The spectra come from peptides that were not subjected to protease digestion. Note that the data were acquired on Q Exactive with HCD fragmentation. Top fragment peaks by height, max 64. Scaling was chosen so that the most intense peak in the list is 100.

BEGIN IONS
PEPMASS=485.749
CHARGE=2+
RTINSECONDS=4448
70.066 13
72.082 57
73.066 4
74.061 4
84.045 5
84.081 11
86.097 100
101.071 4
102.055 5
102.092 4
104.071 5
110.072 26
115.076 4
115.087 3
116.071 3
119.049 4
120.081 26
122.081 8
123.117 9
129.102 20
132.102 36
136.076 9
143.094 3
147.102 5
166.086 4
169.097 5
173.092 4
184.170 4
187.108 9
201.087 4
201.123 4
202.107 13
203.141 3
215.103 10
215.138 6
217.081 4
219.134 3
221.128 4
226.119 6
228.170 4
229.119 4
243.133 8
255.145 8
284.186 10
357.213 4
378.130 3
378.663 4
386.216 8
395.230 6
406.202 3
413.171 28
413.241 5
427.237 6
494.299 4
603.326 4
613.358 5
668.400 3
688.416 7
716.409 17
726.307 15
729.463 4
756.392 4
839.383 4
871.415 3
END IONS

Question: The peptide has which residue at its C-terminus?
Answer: F = phenylalanine.

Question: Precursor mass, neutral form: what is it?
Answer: Take the m/z, subtract 1.00728, multiply what remains by 2, and you get 969.483 Da.

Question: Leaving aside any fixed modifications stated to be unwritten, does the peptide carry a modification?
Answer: Negative.

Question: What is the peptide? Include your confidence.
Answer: VDFDVKTF
Conf.: 85%
Competing matches: something else, probability 15%

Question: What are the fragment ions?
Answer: 72.082 (imm V) | 120.081 (imm F) | 84.081 (imm K-17) | 215.103 (b(2)) | 187.108 (a(2)) | 395.230 (y(3)) | 756.392 (y(6)) | 74.061 (imm T) | 494.299 (y(4)) | 166.086 (y(1)) | 871.415 (y(7))

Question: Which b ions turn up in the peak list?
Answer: b2.